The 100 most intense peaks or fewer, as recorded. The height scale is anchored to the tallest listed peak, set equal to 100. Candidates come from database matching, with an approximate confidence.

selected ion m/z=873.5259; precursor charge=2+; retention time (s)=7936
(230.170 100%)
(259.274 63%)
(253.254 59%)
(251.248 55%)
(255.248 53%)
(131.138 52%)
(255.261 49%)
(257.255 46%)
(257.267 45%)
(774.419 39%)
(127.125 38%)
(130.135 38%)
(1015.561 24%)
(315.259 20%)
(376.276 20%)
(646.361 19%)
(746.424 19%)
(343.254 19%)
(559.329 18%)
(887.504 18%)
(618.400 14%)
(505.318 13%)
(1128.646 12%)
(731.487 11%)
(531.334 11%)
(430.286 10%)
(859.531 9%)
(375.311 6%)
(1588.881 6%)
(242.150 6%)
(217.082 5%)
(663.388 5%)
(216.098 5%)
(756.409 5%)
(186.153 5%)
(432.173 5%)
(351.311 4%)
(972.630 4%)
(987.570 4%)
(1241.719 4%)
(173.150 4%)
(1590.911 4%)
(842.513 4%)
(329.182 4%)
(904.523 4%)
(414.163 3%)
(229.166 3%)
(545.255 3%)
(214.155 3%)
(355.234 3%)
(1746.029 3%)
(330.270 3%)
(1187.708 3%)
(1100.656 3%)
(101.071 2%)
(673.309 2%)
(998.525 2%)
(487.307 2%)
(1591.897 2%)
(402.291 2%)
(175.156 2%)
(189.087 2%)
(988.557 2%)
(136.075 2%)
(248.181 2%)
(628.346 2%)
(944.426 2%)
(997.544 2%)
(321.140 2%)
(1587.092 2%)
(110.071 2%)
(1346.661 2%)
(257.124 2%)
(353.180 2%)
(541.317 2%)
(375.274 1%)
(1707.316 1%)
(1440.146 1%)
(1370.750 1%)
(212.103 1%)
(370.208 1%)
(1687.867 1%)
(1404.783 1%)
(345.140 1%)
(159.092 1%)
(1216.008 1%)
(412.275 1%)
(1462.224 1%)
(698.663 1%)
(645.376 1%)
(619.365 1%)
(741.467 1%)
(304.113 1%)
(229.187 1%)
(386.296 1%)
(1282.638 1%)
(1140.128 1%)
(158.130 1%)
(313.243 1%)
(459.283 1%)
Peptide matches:
- [+229.1629]-ISESQIQLLEK[+229.1629]	99%
Formula: C72[13C]8H138N16[15N]2O24; Monoisotopic mass: 1745.0340 Da; Precursor mass error: +1.8 ppm; Backbone bonds with an ion: 10 of 10; Source protein: Vitellogenin (MGAL_10B083961, A0A8B6F3S5); Protein's organism: Mytilus galloprovincialis; Order taken from the database: none
Matched peaks: 101.07 -> immonium Q | 127.13 -> tag reporter | 130.14 -> tag reporter | 131.14 -> tag reporter | 230.17 -> cleaved tag | 304.11 -> internal-SES | 315.26 -> a1 | 329.18 -> internal-SQI | 343.25 -> b1 | 345.14 -> internal-ESQ | 355.23 -> internal-IQL | 370.21 -> internal-QIQ | 376.28 -> y1 | 402.29 -> a2 | 412.28 -> b2-H2O | 430.29 -> b2 | 432.17 -> internal-SESQ | 487.31 -> y2-H2O | 505.32 -> y2 | 531.33 -> a3 | 541.32 -> b3-H2O | 559.33 -> b3 | 618.40 -> y3 | 628.35 -> b4-H2O | 646.36 -> b4 | 731.49 -> y4 | 746.42 -> a5 | 756.41 -> b5-H2O | 774.42 -> b5 | 842.51 -> y5-NH3 | 887.50 -> b6 | 972.63 -> y6 | 987.57 -> a7 | 997.54 -> b7-H2O | 1015.56 -> b7 | 1100.66 -> a8 | 1128.65 -> b8 | 1241.72 -> b9

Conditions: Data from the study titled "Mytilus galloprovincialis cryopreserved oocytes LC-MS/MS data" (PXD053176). Material from Mytilus galloprovincialis was analysed. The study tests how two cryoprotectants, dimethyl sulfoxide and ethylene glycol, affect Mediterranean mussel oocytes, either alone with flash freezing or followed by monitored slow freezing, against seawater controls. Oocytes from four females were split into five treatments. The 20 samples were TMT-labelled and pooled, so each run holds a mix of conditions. Conditions of this sample: material: oocytes; multiplexed conditions: seawater control, DMSO 1.5 M, ethylene glycol 1.5 M, each cryoprotectant with flash freezing or monitored slow freezing; fraction: 6. Peptides were produced with trypsin as the protease. Data acquired on LTQ Orbitrap Elite.